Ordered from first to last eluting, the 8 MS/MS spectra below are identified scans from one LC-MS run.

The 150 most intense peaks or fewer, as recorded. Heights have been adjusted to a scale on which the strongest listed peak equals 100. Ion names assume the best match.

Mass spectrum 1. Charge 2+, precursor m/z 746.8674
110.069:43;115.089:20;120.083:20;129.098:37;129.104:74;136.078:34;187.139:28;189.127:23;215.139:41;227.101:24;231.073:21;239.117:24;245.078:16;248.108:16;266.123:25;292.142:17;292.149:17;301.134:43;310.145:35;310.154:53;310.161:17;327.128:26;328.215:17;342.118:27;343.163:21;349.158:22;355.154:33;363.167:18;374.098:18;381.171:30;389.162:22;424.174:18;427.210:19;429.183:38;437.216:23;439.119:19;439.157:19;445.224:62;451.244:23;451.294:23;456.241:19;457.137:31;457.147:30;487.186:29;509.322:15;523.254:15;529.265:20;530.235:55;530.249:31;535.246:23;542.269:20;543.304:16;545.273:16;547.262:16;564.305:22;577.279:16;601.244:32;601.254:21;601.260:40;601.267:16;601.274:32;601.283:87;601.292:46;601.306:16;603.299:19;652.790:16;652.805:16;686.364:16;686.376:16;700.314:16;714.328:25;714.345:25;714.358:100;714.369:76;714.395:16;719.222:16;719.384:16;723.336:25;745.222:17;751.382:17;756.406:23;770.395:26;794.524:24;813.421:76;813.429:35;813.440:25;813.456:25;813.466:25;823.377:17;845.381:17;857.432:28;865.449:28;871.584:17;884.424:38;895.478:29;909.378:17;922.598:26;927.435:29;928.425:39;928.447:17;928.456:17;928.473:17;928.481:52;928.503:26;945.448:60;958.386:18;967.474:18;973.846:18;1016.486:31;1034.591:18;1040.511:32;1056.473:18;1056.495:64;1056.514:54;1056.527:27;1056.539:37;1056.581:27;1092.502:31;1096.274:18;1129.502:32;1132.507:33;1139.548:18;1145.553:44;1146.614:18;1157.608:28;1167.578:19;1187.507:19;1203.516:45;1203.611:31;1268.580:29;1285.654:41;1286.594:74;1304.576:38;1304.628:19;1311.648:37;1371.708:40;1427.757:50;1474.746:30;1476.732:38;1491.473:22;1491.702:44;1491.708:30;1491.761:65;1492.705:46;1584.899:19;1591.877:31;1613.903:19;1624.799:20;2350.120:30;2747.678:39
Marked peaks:
y2 +LG: 189.127
y4 +M(+15.99)T: 437.216
b3 +ATH: 310.154
b5 +YG: 530.235
b6 +A: 601.274
b7 +I: 714.358
b8 +V: 813.429
b9 +D: 928.425
b10 +Q: 1056.514
b11 +M(+15.99): 1203.516
b12 +T: 1304.576
b12²⁺: 652.805
y5-H2O: 547.262
y9-H2O: 945.448
b3-H2O: 292.142
b11-CH4SO: 1139.548
b12-H2O: 1286.594
b13-H2O²⁺: 700.314
a7: 686.364
p: 1492.705
int. VDQ: 343.163
int. HYGA: 429.183
int. IVDQ: 456.241
imm(H): 110.069
imm(Y): 136.078
Match: ATHYGAIVDQM(+15.99)TLG
Est. probability: 0.99
From protein: Lysosomal alpha-mannosidase (MAN2B1, O00754)

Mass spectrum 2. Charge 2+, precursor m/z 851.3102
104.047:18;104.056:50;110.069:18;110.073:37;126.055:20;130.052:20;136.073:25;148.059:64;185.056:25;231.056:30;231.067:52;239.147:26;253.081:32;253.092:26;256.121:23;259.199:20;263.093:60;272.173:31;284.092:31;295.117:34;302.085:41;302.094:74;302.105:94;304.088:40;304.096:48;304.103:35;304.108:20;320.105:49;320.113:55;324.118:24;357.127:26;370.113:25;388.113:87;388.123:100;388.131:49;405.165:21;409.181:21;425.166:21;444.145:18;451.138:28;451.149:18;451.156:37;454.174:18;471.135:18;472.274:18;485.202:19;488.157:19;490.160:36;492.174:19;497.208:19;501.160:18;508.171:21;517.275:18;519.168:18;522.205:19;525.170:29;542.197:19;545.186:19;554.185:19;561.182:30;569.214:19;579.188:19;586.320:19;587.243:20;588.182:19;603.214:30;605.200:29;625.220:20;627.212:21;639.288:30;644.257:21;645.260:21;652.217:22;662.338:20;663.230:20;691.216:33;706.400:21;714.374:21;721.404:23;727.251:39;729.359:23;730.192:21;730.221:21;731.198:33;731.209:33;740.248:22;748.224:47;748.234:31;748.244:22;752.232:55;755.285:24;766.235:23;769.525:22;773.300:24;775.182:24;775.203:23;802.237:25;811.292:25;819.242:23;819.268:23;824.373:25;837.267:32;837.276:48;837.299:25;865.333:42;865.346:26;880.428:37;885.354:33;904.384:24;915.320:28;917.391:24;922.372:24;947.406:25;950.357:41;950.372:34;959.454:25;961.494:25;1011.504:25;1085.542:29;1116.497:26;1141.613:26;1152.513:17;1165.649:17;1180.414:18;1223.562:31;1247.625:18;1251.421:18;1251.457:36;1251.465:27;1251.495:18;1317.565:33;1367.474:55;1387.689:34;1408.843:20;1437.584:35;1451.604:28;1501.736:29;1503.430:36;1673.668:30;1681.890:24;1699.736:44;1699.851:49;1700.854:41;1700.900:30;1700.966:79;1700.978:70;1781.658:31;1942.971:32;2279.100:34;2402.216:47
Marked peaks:
y1 +E: 148.059
y2 +D: 263.093
y3 +G: 320.105
y4 +M: 451.156
y5 +A: 522.205
y7 +DD: 752.232
y8 +I: 865.333
b6: 766.235
b7 +A: 837.276
b8 +I: 950.357
b10 +DD: 1180.414
b11 +A: 1251.457
y1-H2O: 130.052
y3-H2O: 302.094
b3-H2O: 388.113
b4-H2O: 519.168
b6-H2O: 748.224
b7-H2O: 819.268
a8: 922.372
Match: EEM(+15.99)MNDAIDDAMGDE
Est. probability: 0.85
Also possible: EEMM(+15.99)NDAIDDAMGDE [0.10]
The doubt is over which residue is modified.
From protein: Charged multivesicular body protein 2a (CHMP2A, O43633)

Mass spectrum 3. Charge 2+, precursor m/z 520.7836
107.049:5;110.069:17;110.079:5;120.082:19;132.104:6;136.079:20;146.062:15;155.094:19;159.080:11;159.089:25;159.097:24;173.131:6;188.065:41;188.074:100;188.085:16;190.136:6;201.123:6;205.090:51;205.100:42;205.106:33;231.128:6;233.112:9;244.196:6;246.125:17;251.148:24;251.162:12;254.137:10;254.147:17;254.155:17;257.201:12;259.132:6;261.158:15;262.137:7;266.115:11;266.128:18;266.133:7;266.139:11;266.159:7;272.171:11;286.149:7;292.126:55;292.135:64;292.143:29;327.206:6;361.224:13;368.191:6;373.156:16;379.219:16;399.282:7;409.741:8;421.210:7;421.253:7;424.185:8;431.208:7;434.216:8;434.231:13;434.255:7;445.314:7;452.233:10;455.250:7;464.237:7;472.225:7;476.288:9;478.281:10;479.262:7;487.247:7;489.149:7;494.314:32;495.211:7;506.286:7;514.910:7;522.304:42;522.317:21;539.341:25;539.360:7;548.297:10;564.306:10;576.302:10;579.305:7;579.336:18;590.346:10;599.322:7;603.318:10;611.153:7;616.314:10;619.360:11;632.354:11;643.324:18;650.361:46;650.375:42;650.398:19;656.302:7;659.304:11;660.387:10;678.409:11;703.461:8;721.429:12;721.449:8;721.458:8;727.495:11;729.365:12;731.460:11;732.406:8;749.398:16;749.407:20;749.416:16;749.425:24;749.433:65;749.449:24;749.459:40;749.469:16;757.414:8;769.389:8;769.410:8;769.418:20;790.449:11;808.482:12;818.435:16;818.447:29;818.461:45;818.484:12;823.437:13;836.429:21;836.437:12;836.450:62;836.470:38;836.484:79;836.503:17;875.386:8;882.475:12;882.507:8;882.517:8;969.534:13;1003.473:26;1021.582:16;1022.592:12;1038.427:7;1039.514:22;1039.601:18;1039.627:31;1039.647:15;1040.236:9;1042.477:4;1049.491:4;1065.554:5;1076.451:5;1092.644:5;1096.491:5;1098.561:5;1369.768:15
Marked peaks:
y1 +W: 205.100
y2 +S: 292.126
y5 +HQV: 656.302
y6 +L: 769.389
y7 +L: 882.475
y8 +S: 969.534
b2 +AS: 159.080
b3 +L: 272.171
b6 +LHQ: 650.361
b7 +V: 749.433
b8 +S: 836.470
b3-H2O: 254.147
b6-H2O: 632.354
b7-NH3: 732.406
b8-H2O: 818.447
b8-H2O²⁺: 409.741
a7: 721.449
a8: 808.482
int. HQVS: 452.233
int. LHQV: 478.281
imm(H): 110.069
imm(W): 159.089
Match: ASLLHQVSW
Est. probability: 0.99
From protein: TNFAIP3-interacting protein 2 (TNIP2, Q8NFZ5)

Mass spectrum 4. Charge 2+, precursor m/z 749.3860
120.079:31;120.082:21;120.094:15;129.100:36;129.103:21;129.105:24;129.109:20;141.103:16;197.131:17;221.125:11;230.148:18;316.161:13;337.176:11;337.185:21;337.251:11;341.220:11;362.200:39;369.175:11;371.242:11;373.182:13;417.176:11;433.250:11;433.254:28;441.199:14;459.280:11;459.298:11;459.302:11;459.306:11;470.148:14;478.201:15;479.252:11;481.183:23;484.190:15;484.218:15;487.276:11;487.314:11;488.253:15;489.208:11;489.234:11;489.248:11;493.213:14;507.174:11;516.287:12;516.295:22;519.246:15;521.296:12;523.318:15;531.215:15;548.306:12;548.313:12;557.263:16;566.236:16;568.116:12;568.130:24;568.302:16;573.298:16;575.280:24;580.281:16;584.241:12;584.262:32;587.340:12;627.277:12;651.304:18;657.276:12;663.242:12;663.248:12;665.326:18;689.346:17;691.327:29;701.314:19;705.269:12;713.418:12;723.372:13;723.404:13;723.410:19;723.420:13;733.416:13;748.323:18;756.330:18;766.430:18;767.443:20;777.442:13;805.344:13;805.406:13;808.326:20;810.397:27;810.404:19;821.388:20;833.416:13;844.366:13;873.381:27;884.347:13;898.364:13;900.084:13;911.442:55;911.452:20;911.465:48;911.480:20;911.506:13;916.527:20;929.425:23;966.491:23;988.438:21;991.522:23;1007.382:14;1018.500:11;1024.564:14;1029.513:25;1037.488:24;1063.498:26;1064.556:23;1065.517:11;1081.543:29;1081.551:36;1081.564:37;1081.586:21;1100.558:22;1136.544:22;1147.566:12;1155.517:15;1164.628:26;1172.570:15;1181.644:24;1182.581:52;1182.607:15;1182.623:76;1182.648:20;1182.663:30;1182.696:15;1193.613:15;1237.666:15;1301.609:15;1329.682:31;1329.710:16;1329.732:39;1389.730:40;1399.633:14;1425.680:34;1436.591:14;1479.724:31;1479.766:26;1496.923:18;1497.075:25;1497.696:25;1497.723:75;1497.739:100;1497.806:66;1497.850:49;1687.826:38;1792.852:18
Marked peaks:
y3 +TKN: 362.200
y5 +SV: 548.306
y7 +DF: 810.397
y8 +T: 911.442
y9 +I: 1024.564
y10 +G: 1081.551
y11 +T: 1182.607
y12 +F: 1329.682
y12²⁺: 665.326
b3 +APF: 316.161
b10: 1037.488
b11 +V: 1136.544
y10-H2O: 1063.498
y10-NH3: 1064.556
y11-H2O: 1164.628
a2: 141.103
p: 1497.739
imm(F): 120.082
Match: APFTGITDFSVTKN
Est. probability: 0.90

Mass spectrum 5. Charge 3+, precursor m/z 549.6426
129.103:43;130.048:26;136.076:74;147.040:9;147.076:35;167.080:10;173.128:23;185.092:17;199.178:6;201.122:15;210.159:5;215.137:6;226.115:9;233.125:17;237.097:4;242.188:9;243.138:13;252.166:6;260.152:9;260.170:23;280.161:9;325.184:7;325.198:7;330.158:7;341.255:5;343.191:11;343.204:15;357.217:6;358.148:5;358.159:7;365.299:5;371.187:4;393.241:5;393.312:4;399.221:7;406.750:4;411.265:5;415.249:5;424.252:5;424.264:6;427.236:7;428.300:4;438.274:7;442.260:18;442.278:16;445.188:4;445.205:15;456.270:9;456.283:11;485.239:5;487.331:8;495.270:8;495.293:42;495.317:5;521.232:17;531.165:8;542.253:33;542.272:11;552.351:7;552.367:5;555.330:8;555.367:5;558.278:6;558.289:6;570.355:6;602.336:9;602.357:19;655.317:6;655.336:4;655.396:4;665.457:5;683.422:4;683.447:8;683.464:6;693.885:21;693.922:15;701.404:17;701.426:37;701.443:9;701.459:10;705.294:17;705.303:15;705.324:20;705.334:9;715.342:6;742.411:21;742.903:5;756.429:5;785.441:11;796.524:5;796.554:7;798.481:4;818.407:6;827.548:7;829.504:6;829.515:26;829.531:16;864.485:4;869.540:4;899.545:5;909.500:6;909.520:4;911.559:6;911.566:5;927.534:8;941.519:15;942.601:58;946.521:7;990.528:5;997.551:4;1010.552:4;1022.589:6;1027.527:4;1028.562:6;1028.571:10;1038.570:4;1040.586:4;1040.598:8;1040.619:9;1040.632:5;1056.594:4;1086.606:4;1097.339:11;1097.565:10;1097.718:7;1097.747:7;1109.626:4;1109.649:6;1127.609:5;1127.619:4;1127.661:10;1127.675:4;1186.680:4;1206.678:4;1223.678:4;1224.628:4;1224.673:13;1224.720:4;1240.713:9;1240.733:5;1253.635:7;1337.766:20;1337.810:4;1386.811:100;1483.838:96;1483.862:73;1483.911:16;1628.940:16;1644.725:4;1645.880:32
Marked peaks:
y1 +Q: 147.076
y2 +I: 260.152
y4 +KV: 487.331
y5 +D: 602.357
y6 +V: 701.426
y7 +K: 829.515
y7²⁺: 415.249
y8 +L: 942.601
y10 +ED: 1186.680
y12 +SL: 1386.811
y12²⁺: 693.885
y13 +P: 1483.838
y13²⁺: 742.411
b6: 705.303
b7 +L: 818.407
b8 +K: 946.521
y1-NH3: 130.048
y2-NH3: 243.138
y6-H2O: 683.422
y7-NH3²⁺: 406.750
y9-NH3: 1040.598
b3-H2O: 330.158
b9-H2O: 1027.527
b9-NH3: 1028.562
a2: 233.125
int. LKV: 341.255
int. KVD: 343.204
int. DLK: 357.217
int. LED: 358.159
int. VDKV: 442.260
int. SLED: 445.188
int. DLKV: 456.283
int. PSLED: 542.253
int. PSLEDL: 655.336
imm(Y): 136.076
y13²⁺ iso1: 742.903
Match: YPSLEDLKVDKVIQ
Est. probability: 0.99
From protein: Syntenin-1 (SDCBP, O00560)

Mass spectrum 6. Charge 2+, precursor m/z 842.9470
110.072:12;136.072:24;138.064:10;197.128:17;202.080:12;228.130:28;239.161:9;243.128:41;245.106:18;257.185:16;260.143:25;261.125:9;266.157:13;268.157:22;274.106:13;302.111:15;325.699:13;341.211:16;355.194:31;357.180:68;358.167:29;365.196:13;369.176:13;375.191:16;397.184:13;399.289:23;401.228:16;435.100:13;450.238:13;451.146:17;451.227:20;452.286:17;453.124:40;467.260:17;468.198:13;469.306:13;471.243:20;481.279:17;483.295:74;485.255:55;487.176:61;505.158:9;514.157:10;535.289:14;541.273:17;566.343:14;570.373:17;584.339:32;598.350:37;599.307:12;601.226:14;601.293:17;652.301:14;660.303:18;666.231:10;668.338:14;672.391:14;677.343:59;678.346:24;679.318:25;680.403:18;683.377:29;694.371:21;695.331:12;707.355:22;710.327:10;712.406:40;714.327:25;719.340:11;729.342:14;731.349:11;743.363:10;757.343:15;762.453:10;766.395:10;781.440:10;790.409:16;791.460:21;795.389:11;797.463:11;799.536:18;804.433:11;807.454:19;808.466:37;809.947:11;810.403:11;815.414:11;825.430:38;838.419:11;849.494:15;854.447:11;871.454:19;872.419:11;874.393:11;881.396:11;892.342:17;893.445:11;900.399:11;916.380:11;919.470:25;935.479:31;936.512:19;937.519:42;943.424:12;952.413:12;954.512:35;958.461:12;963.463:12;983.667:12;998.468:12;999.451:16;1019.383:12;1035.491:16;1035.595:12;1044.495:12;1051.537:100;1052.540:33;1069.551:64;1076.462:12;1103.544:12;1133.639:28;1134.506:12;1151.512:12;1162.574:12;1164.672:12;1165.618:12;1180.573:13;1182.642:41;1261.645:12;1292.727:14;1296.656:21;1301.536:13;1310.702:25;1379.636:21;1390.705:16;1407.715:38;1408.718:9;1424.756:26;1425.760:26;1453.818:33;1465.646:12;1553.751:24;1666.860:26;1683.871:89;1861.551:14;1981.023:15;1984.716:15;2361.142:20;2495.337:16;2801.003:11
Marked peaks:
y3 +DQL: 375.191
y6 +DLQ: 731.349
b2 +QV: 228.130
b4 +KI: 469.306
b5 +D: 584.339
b6 +Q: 712.406
b8 +IE: 954.512
b9 +D: 1069.551
b9²⁺: 535.289
b10 +L: 1182.642
b11 +Q: 1310.702
b12 +D: 1425.760
b13 +Q: 1553.751
y2-NH3: 243.128
y3-H2O: 357.180
y3-NH3: 358.167
y4-H2O: 485.255
y5-NH3: 599.307
y6-NH3: 714.327
b4-NH3: 452.286
b5-H2O: 566.343
b6-H2O: 694.371
b7-H2O: 807.454
b7-NH3: 808.466
b8-H2O: 936.512
b8-NH3: 937.519
b9-H2O: 1051.537
b10-H2O: 1164.672
b10-NH3: 1165.618
b11-H2O: 1292.727
b12-H2O: 1407.715
int. IEDL: 471.243
b9-H2O iso1: 1052.540
b12-H2O iso1: 1408.718
Match: QVKIDQIEDLQDQL
Est. probability: 0.99
From protein: Charged multivesicular body protein 5 (CHMP5, Q9NZZ3)

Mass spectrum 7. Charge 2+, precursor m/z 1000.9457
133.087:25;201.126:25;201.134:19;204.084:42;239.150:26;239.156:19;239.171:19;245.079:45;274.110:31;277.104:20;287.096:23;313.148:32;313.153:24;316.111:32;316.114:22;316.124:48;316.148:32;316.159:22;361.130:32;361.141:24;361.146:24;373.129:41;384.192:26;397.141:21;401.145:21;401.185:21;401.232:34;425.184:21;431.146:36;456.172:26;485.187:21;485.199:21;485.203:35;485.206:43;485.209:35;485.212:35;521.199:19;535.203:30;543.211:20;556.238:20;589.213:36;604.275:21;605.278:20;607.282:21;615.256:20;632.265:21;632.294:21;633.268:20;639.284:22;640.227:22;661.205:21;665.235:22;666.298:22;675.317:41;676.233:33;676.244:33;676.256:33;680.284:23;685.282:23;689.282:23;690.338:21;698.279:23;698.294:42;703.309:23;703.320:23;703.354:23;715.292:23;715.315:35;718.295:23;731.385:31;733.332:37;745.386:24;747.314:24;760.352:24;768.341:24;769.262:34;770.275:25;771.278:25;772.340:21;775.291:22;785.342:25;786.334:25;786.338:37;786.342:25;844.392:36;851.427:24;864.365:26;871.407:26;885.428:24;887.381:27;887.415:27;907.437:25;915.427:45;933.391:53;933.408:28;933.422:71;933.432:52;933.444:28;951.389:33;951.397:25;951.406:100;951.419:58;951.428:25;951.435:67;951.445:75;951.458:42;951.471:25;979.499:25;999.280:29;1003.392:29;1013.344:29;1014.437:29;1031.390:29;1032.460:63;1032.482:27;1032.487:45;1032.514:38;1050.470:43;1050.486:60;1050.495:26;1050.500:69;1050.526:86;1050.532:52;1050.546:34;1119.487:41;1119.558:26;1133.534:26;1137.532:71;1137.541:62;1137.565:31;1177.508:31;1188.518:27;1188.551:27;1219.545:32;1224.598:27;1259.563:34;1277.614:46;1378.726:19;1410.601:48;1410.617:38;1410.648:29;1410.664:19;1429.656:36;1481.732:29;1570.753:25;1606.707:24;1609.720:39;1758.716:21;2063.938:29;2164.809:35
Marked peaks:
y9: 864.365
y10 +S: 951.389
y11 +V: 1050.470
b4: 384.192
b6 +GD: 556.238
b7 +F: 703.309
b9 +TF: 951.419
b10 +V: 1050.486
b11 +S: 1137.532
b12 +S: 1224.598
b14 +AD: 1410.617
y10-H2O: 933.391
y11-H2O: 1032.460
b7-H2O: 685.282
b8-H2O: 786.342
b9-H2O: 933.408
b10-H2O: 1032.482
b11-H2O: 1119.487
b13-H2O: 1277.614
a7: 675.317
Match: APTNGDFTFVSSADAEDLSG
Est. probability: 0.90
From protein: Protein YIPF4 (YIPF4, Q9BSR8)

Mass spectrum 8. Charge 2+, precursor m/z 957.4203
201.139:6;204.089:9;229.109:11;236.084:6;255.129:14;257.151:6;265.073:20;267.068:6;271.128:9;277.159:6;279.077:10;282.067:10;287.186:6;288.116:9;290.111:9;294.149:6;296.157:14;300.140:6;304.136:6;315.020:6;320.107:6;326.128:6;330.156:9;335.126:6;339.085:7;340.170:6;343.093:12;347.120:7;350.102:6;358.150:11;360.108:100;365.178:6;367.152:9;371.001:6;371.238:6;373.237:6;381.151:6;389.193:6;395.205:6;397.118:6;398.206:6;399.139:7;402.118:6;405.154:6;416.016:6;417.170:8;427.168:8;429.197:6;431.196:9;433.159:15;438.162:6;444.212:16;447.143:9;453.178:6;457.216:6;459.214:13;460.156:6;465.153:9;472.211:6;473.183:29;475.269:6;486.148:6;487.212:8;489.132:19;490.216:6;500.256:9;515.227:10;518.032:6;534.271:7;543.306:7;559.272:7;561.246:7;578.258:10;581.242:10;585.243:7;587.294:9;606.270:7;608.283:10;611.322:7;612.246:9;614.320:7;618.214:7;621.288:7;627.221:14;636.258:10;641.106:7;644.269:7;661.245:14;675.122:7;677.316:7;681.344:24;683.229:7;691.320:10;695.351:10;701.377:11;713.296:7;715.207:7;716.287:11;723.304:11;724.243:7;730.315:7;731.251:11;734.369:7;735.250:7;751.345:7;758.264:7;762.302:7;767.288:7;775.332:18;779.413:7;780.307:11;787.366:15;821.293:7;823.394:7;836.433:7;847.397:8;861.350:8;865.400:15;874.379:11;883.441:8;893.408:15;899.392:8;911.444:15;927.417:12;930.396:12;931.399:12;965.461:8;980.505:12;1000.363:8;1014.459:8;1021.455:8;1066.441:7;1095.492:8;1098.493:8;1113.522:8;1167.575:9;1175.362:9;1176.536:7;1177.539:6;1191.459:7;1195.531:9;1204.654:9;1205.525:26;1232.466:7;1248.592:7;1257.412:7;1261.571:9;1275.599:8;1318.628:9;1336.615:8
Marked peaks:
y5: 578.258
y6 +I: 691.320
y9 +SDQ: 1021.455
b3 +DED: 360.108
b4 +I: 473.183
b5 +Y: 636.258
b6 +S: 723.304
b7 +G: 780.307
b8 +L: 893.408
b10 +SD: 1095.492
b12 +QI: 1336.615
y3-H2O: 330.156
y12-NH3: 1261.571
b7-H2O: 762.302
b11-H2O: 1205.525
b12-H2O: 1318.628
a8: 865.400
int. LSDQ: 444.212
int. DQID: 472.211
Match: DEDIYSGLSDQIDDTVE
Est. probability: 0.99
From protein: Proto-oncogene vav (VAV1, P15498)

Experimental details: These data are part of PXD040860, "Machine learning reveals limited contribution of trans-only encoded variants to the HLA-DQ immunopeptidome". The sample under study is from Homo sapiens. No digest: the peptides were measured without adding a protease. Spectra were acquired on TripleTOF 5600.